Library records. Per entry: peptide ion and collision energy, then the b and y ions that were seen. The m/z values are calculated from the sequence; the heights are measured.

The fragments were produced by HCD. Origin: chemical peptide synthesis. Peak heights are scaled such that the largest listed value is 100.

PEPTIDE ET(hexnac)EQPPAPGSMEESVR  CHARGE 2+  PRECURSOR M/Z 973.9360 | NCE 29
- (175.119 2) "y1"
- (361.219 2) "y3"
- (490.262 2) "y4"
- (496.229 2) "y9++"
- (580.274 2) "y11++"
- (628.801 100) "y12++"
- (750.345 1) "y6"
- (991.451 37) "y9"
- (1062.488 2) "y10"
- (1159.541 18) "y11"
- (1256.594 58) "y12"

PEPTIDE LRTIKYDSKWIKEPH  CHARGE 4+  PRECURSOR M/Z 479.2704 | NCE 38
- (156.077 100) "y1"
- (253.130 77) "y2"
- (270.192 10) "b2"
- (312.179 2) "y5++"
- (371.240 24) "b3"
- (382.172 6) "y3"
- (388.245 7) "b6++"
- (405.219 3) "y6++"
- (431.243 1) "b10+++"
- (445.758 6) "b7++"
- (469.266 2) "y7++"
- (484.324 22) "b4"
- (510.267 17) "y4"
- (512.782 5) "y8++"
- (553.322 10) "b9++"
- (570.296 4) "y9++"
- (612.419 23) "b5"
- (623.351 10) "y5"
- (646.362 7) "b10++"
- (651.828 5) "y10++"
- (775.482 2) "b6"
- (809.430 6) "y6"
- (890.509 6) "b7"
- (977.541 2) "b8"
- (1105.636 2) "b9"

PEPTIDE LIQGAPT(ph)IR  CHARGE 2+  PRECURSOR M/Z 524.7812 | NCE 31
- (175.119 78) "y1"
- (227.175 75) "b2"
- (283.639 73) "y4++"
- (288.203 79) "y2"
- (355.234 20) "b3"
- (411.697 26) "y7++"
- (566.270 40) "y4"
- (637.307 19) "y5"
- (694.328 100) "y6"
- (822.387 16) "y7"

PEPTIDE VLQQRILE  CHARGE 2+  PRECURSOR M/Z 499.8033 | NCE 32
- (148.060 13) "y1"
- (213.160 17) "b2"
- (261.145 11) "y2"
- (313.193 7) "b5++"
- (341.218 3) "b3"
- (369.735 3) "b6++"
- (393.727 3) "y6++"
- (450.269 2) "y7++"
- (530.330 9) "y4"
- (625.378 14) "b5"
- (658.388 41) "y5"
- (738.462 14) "b6"
- (786.447 100) "y6"
- (851.546 6) "b7"
- (899.531 25) "y7"

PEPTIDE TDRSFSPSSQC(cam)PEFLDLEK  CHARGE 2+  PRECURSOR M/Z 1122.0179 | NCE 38
- (147.113 93) "y1"
- (276.155 69) "y2"
- (373.183 41) "b3"
- (389.239 74) "y3"
- (504.266 83) "y4"
- (607.283 17) "b5"
- (617.350 45) "y5"
- (627.264 30) "b11++"
- (694.315 100) "b6"
- (764.419 15) "y6"
- (878.400 29) "b8"
- (965.432 30) "b9"
- (990.514 37) "y8"
- (1093.491 72) "b10"
- (1253.521 79) "b11"
- (1479.617 36) "b13"

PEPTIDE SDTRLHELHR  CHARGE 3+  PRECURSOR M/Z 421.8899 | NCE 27
- (175.119 42) "y1"
- (203.066 14) "b2"
- (213.135 7) "y3++"
- (277.656 3) "y4++"
- (312.178 25) "y2"
- (346.185 14) "y5++"
- (355.683 46) "b6++"
- (402.727 8) "y6++"
- (420.204 44) "b7++"
- (425.262 64) "y3"
- (460.215 12) "b4"
- (476.746 7) "b8++"
- (480.778 3) "y7++"
- (531.302 100) "y8++"
- (554.305 83) "y4"
- (573.299 17) "b5"
- (588.815 53) "y9++"
- (691.363 3) "y5"
- (710.358 19) "b6"
- (839.401 8) "b7"
- (952.485 8) "b8"

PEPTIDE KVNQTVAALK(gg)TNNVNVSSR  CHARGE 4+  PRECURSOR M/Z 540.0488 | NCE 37
- (175.119 12) "y1"
- (228.171 2) "b2"
- (262.151 5) "y2"
- (286.164 6) "b5++"
- (342.214 3) "b3"
- (349.183 37) "y3"
- (448.251 27) "y4"
- (449.244 5) "y11+++"
- (470.272 9) "b4"
- (562.294 100) "y5"
- (571.320 26) "b5"
- (616.821 7) "y10++"
- (661.363 12) "y6"
- (670.388 18) "b6"
- (691.891 2) "b12++"
- (741.425 12) "b7"
- (775.406 12) "y7"
- (812.462 14) "b8"
- (855.468 2) "b15++"
- (889.449 19) "y8"
- (925.547 9) "b9"
- (990.496 34) "y9"
- (1232.634 4) "y10"

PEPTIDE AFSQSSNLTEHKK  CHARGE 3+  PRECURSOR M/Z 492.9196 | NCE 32
- (147.113 11) "y1"
- (219.113 27) "b2"
- (275.208 9) "y2"
- (306.145 3) "b3"
- (321.682 1) "y5++"
- (378.224 1) "y6++"
- (412.267 17) "y3"
- (435.246 3) "y7++"
- (478.762 7) "y8++"
- (522.278 33) "y9++"
- (541.309 12) "y4"
- (586.307 11) "y10++"
- (629.823 100) "y11++"
- (642.357 33) "y5"
- (703.357 10) "y12++"
- (755.441 12) "y6"
- (869.484 13) "y7"
- (956.516 20) "y8"
- (1043.548 56) "y9"

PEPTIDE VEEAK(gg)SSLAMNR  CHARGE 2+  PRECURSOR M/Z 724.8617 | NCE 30
- (175.119 6) "y1"
- (229.118 33) "b2"
- (289.162 10) "y2"
- (358.161 18) "b3"
- (420.202 15) "y3"
- (429.198 8) "b4"
- (491.239 23) "y4"
- (510.766 10) "y8++"
- (546.285 12) "y9++"
- (580.784 2) "b10++"
- (604.324 12) "y5"
- (610.806 12) "y10++"
- (671.336 14) "b5"
- (675.328 11) "y11++"
- (691.356 28) "y6"
- (758.368 5) "b6"
- (778.388 100) "y7"
- (958.484 4) "b8"
- (1020.526 33) "y8"
- (1029.521 3) "b9"
- (1091.563 23) "y9"
- (1160.562 6) "b10"
- (1220.605 19) "y10"
- (1349.648 2) "y11"

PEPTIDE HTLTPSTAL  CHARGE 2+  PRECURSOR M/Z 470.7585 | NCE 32
- (132.102 67) "y1"
- (203.139 44) "y2"
- (239.114 30) "b2"
- (352.198 16) "b3"
- (453.246 100) "b4"
- (637.330 12) "b6"
- (738.378 18) "b7"
- (809.415 14) "b8"

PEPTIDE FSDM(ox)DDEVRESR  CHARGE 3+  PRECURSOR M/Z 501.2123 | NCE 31
- (175.119 4) "y1"
- (235.108 10) "b2"
- (262.151 16) "y2"
- (323.685 13) "y5++"
- (350.135 2) "b3"
- (388.206 17) "y6++"
- (391.194 2) "y3"
- (445.720 19) "y7++"
- (503.233 17) "y8++"
- (576.751 27) "y9++"
- (634.265 54) "y10++"
- (677.781 100) "y11++"